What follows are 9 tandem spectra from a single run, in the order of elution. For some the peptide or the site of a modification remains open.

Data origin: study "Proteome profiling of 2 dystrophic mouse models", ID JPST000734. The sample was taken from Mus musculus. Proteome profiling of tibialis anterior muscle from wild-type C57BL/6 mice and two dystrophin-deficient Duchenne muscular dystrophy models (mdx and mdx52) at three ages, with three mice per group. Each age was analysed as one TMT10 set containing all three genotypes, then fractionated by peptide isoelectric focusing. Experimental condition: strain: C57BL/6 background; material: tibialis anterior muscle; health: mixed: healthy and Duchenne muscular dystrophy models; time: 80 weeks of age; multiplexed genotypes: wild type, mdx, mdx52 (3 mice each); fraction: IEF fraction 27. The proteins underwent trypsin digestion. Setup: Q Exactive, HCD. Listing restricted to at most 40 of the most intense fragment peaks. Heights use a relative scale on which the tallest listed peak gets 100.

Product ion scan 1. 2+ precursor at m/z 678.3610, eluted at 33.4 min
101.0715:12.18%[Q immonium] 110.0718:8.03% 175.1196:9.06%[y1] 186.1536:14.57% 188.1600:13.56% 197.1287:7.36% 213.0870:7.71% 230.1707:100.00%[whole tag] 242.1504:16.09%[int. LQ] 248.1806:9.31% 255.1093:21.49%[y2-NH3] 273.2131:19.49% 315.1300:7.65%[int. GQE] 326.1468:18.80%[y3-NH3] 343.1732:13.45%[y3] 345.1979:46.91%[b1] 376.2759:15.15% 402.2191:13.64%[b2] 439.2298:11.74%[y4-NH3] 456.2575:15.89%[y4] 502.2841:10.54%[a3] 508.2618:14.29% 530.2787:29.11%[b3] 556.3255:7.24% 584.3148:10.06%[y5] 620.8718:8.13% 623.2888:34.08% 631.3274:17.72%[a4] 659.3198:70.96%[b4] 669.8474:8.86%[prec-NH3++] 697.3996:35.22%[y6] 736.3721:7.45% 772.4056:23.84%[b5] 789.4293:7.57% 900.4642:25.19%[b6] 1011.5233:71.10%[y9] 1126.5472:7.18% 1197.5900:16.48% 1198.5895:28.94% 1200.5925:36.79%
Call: (+229.16)-DGQELQIAD(-18.01)R, 0.90

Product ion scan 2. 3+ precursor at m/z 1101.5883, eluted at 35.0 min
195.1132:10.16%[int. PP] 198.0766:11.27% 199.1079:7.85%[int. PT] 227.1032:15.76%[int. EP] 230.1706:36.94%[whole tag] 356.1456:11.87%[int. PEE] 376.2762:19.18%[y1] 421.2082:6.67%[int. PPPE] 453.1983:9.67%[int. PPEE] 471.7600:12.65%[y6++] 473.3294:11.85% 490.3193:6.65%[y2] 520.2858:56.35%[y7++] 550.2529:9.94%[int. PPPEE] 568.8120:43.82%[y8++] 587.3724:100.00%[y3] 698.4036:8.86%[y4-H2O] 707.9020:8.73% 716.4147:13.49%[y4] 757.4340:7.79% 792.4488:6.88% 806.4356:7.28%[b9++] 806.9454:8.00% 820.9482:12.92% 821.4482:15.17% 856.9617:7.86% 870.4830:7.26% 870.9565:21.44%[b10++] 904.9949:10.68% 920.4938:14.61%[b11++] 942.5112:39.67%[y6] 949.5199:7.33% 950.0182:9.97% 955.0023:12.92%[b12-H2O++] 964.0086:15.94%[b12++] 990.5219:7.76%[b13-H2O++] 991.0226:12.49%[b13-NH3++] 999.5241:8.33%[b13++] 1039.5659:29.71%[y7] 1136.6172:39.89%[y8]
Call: (+229.16)-PEPTK(+100.02)K(+229.16)EENEVSAPAPPPEEPNK(+229.16) selected as M+1, 0.90

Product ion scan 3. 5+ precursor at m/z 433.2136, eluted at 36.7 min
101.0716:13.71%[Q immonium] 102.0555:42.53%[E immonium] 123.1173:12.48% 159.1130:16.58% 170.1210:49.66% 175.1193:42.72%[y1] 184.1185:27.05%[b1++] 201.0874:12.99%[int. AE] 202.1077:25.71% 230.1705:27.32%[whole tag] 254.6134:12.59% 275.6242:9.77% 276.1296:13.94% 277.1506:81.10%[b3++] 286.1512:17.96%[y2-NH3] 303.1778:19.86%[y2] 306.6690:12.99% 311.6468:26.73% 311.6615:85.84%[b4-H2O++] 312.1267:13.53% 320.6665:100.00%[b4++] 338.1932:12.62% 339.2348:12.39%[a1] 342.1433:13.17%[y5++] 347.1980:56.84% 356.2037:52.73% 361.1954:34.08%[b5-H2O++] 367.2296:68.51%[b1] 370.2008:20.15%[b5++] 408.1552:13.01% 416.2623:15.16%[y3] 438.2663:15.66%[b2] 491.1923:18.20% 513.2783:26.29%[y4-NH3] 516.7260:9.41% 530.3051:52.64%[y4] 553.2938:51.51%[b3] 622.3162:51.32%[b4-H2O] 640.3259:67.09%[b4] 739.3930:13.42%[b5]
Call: (+229.16)-HADSVAELGEQIDNLQR, carrying a calcium ion in place of two protons (+37.947 Da) at an undetermined site, 0.90

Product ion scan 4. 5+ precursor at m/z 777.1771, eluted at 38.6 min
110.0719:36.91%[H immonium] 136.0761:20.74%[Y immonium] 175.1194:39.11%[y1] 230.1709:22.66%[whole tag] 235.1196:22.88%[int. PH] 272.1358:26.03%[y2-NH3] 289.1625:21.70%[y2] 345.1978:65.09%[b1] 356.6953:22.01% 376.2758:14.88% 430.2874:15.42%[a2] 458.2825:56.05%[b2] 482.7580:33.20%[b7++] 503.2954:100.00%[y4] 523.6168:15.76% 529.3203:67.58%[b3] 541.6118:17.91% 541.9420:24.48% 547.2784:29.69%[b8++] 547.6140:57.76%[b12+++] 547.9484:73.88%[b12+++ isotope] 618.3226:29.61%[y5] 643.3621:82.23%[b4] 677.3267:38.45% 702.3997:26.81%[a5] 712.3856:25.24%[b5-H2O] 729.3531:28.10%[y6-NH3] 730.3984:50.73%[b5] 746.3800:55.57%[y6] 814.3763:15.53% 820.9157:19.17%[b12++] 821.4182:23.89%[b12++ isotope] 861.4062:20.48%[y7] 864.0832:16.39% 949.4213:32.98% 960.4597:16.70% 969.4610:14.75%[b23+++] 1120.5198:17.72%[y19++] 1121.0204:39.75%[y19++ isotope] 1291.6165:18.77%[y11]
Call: (+229.16)-DIANSPHELYRN(+0.98)NYATMRPDSTEIDQDTINR selected as M+2, 0.90

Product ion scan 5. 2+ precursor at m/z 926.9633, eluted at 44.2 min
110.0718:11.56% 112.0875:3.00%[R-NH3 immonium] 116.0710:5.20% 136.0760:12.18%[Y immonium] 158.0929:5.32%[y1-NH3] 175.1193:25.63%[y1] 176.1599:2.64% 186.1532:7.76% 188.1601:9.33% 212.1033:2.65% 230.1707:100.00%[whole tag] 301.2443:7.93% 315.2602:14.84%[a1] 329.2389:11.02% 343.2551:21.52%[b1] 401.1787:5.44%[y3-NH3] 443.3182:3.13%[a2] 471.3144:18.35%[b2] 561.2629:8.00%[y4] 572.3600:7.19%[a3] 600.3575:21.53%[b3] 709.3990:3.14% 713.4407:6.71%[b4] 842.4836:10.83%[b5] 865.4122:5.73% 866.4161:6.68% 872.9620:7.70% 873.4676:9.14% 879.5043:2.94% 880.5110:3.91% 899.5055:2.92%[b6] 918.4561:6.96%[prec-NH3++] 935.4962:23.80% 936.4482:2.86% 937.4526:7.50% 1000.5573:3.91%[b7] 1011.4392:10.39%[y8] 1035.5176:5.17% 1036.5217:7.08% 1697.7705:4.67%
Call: (+229.16)-LQELEGTYEE(+14.02)NER, 0.80; or (+229.16)-LQELEGTYEENE(+14.02)R, 0.05; or none of these, 0.15
Positional isomers that this scan does not fully resolve.

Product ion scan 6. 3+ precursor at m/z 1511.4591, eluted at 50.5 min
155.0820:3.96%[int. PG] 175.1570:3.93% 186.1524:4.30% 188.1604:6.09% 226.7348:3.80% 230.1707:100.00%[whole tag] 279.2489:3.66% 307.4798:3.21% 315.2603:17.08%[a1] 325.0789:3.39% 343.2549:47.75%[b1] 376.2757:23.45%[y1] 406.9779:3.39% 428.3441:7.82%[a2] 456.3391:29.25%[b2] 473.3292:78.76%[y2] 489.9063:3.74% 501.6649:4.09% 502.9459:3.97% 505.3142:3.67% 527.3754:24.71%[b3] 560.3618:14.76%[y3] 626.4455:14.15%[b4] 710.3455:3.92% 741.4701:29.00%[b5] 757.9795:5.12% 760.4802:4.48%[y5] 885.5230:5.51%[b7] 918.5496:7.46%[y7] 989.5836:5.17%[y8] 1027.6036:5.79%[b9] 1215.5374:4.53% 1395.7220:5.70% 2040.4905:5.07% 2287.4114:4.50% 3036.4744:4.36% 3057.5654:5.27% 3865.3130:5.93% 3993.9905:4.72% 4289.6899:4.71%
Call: (+229.16)-LLAVDSGAAPSDDK(+229.16)GSSAVTNELC(+57.02)SPPGSSNVAGTSLSPK(+229.16) selected as M+1, 0.85; or none of these, 0.15

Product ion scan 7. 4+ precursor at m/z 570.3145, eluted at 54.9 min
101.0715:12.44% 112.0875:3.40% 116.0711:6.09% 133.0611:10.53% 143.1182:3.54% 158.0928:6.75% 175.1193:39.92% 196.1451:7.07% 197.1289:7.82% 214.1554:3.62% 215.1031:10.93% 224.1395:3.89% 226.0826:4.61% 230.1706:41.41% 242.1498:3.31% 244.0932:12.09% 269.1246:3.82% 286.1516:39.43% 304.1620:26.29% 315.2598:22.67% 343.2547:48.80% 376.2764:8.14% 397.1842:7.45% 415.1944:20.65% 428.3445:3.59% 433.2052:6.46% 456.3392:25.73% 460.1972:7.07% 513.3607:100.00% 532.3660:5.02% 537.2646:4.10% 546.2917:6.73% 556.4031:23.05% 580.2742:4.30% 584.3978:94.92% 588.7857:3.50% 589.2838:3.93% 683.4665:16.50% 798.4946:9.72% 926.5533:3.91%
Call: none found

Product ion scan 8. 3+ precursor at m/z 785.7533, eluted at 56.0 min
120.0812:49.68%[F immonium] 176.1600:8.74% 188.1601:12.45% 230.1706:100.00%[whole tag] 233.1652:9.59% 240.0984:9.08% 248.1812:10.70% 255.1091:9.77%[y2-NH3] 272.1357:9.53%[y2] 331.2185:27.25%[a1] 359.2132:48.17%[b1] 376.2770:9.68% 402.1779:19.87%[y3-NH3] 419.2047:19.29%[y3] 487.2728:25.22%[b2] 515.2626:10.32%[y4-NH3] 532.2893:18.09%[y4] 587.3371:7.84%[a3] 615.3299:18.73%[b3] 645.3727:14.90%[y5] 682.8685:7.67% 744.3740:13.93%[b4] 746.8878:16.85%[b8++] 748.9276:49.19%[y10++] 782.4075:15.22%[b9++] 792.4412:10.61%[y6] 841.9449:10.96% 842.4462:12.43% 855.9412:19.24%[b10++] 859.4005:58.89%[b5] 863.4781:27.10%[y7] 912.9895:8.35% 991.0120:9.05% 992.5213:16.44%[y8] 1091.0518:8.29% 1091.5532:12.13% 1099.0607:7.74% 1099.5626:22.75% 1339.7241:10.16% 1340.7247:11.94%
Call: (+229.16)-EQQEDFK(+229.16)EAFLLFD(-18.01)R, 0.85; or none of these, 0.15

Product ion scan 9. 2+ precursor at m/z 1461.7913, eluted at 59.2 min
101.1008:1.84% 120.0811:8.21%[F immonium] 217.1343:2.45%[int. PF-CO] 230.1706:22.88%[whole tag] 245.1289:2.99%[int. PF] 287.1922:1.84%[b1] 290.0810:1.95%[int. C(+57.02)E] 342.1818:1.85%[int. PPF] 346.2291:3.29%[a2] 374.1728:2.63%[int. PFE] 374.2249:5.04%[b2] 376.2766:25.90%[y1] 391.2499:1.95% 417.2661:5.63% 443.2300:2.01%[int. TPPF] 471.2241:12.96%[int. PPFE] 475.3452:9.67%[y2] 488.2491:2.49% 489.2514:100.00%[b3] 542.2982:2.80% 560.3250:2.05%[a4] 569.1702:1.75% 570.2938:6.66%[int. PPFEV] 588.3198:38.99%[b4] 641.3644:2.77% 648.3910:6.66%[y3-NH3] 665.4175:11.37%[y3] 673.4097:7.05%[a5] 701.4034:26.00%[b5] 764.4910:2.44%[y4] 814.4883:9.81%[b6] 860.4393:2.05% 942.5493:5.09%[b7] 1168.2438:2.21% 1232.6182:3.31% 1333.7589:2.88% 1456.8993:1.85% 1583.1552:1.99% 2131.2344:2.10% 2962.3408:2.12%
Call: (+229.16)-GSDVILQC(+57.02)EISGTPPFEVVW(+3.99)VK(+229.16), 0.90